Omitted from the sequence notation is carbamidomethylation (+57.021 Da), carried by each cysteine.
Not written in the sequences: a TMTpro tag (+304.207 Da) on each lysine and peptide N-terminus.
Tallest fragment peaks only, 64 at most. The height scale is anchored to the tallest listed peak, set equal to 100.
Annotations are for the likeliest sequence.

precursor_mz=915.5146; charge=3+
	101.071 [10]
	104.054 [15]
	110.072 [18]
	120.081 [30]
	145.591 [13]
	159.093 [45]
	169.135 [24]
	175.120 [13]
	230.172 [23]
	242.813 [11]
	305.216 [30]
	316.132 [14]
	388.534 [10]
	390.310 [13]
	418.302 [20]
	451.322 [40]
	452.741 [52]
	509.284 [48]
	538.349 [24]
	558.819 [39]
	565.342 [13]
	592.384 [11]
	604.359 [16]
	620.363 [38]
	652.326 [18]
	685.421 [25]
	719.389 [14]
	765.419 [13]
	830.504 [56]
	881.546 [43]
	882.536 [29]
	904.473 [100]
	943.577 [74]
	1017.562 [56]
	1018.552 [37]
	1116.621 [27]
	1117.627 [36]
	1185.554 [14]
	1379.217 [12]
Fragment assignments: 451.322 is y1; 538.349 is y2; 685.421 is y3; 881.546 is y5; 418.302 is b1; 604.359 is b3; 719.389 is b4; 904.473 is b6; 1017.562 is b7; 1116.621 is b8; 390.310 is a1; 101.071 is imm(Q); 104.054 is imm(M); 120.081 is imm(F); 305.216 is intact tag; 1117.627 is b8 M+1
Proposed peptide: LADDQGLVLMTTVAMPVFSK
ID confidence: confident, 99%
Chemical formula: C111[13C]14H208N24[15N]4O35S2; Theoretical neutral mass: 2743.5149 Da; Precursor mass error: +2.6 ppm; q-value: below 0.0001; Protein: Voltage-dependent calcium channel subunit alpha-2/delta-3 (Cacna2d3, Q9Z1L5); Species: Mus musculus; Order not shown by the fragments: A2-D3, Q5-G6, L9-M15, P16-V17

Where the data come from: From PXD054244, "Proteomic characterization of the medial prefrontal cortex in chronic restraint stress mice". The sample was obtained from Mus musculus. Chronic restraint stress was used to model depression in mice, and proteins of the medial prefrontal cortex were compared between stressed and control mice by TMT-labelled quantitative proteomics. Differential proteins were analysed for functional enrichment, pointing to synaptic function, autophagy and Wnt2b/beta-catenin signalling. Conditions of this sample: material: medial prefrontal cortex. Cleaved with trypsin. Acquired on Orbitrap Fusion Lumos.